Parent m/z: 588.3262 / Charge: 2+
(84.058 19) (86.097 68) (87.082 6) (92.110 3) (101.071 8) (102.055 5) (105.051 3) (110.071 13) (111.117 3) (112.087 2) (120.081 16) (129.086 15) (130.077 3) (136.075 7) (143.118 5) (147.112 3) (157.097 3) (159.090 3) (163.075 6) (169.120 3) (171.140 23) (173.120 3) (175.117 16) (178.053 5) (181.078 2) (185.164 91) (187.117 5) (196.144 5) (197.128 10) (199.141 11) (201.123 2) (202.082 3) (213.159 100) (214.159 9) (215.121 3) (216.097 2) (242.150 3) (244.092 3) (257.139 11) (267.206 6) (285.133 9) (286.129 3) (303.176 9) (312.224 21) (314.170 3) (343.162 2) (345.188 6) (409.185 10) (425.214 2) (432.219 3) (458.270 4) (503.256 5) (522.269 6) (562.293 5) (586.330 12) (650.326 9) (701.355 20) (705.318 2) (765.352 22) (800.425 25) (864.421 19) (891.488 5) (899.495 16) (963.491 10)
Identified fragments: y1 +R at 175.117, y3 +SM(+15.99) at 409.185, y4 +L at 522.269, y5 +Q at 650.326, y6 +D at 765.352, y7 +V at 864.421, y8 +V at 963.491, b2 +VL at 213.159, b3 +V at 312.224, y3-64 at 345.188, y4-64 at 458.270, y5-64 at 586.330, y6-64 at 701.355, y7-64 at 800.425, y8-64 at 899.495, a2 at 185.164, LS internal at 201.123, DQ-28 internal at 216.097, QL internal at 242.150, DQ internal at 244.092, VVD internal at 314.170, VDQ internal at 343.162, imm. L/I at 86.097, imm. Q at 101.071, imm. R-17 at 112.087
Interpretation: VLVVDQLSM(+15.99)R 99%
Formula: C50H90N14O16S
Explained intensity: 65%
Bond coverage: 7 of 9
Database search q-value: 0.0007
Organism: Mus musculus
Measured neutral mass: 1174.638 Da
Residues whose order the peaks leave open: V1-L2, S8-M9

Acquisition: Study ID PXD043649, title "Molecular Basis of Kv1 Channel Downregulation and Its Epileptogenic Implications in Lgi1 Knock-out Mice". This sample is of Mus musculus origin. The study asks why Kv1 potassium channels are downregulated in Lgi1 knock-out mice, a model of autosomal dominant lateral temporal lobe epilepsy. Kv1.2 complexes were immunoprecipitated from brains or hippocampi of wild type and Lgi1 knock-out juvenile mice in triplicate and analysed by mass spectrometry to compare the Kv1 interactome. Sample details: extract: anti-Kv1.2 immunoprecipitate (CHAPS-solubilised). The enzyme used for digestion was trypsin. Mass spectrometer: Q Exactive.